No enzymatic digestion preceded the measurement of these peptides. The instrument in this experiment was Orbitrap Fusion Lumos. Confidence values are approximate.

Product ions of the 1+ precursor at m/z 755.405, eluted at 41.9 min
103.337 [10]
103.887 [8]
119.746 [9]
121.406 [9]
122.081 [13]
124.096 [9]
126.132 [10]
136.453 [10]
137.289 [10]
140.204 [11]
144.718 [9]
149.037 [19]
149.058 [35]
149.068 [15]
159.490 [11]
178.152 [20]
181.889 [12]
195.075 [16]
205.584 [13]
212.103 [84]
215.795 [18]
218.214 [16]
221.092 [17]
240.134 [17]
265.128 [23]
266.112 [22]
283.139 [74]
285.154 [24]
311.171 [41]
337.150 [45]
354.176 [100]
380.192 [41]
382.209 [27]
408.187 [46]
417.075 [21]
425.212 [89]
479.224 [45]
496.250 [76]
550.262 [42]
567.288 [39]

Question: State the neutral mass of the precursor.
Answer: In daltons, 754.398, from (m/z − 1.00728) × 1.

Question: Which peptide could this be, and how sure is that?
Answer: NPAAAAAAV
Estimated confidence: 99%

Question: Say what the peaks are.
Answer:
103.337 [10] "?"
103.887 [8] "?"
119.746 [9] "?"
121.406 [9] "?"
122.081 [13] "?"
124.096 [9] "?"
126.132 [10] "?"
136.453 [10] "?"
137.289 [10] "?"
140.204 [11] "?"
144.718 [9] "?"
149.037 [19] "?"
149.058 [35] "?"
149.068 [15] "?"
159.490 [11] "?"
178.152 [20] "?"
181.889 [12] "?"
195.075 [16] "?"
205.584 [13] "?"
212.103 [84] "b2"
215.795 [18] "?"
218.214 [16] "?"
221.092 [17] "?"
240.134 [17] "int PAA"
265.128 [23] "?"
266.112 [22] "?"
283.139 [74] "b3"
285.154 [24] "int AAAA"
311.171 [41] "int PAAA"
337.150 [45] "b4-NH3"
354.176 [100] "b4"
380.192 [41] "?"
382.209 [27] "int PAAAA"
408.187 [46] "b5-NH3"
417.075 [21] "?"
425.212 [89] "b5"
479.224 [45] "b6-NH3"
496.250 [76] "b6"
550.262 [42] "b7-NH3"
567.288 [39] "b7"